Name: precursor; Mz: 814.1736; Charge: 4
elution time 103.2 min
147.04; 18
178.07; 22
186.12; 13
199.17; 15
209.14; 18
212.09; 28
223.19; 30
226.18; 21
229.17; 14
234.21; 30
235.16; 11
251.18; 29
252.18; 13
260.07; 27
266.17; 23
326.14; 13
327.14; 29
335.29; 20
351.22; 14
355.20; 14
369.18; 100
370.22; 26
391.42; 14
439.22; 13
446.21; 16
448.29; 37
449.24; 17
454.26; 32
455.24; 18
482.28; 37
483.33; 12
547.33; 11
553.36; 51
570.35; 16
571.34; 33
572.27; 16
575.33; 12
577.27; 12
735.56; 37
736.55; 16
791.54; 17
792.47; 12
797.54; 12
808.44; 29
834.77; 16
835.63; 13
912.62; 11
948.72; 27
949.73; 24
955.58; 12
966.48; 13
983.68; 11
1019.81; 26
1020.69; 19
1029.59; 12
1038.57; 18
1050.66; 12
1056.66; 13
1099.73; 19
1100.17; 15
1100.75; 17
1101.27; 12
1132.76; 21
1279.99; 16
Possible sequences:
#1 AC[Carbamidomethyl]HLPNDFTPAVHASLDKFLANVSTVLTSK | high, 99%
Modified residues: carbamidomethylation on C2
Monoisotopic mass: 3252.6601 Da
Precursor error: +1.6 ppm
Intensity explained: 41%
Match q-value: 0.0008
Measured neutral mass: 3252.665 Da
Peptide ends: one end was not made by the enzyme
Order not shown by the fragments: A1-H3, P5-D7, A11-F19, N22-V23, S24-T25, S29-K30
Explained peaks: b3 = 369.18, y7 = 735.56, b4 = 482.28, y4 = 448.29, y2 = 234.21, b7 = 808.44, y9 = 948.72, y10 = 1019.81, b3 isotope = 370.22, y11 = 1132.76, y3 = 335.29, y10 isotope = 1020.69, y21++ = 1099.73, b9-H2O = 1038.57, y7 isotope = 736.55, b3-H2O = 351.22, b9 = 1056.66, b8 = 955.58, b10++ = 577.27, b4 isotope = 483.33, y5 = 547.33

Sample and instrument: The proteins had been digested by trypsin. Precursors were fragmented using HCD. MS2 resolution: low (0.5 m/z tolerance).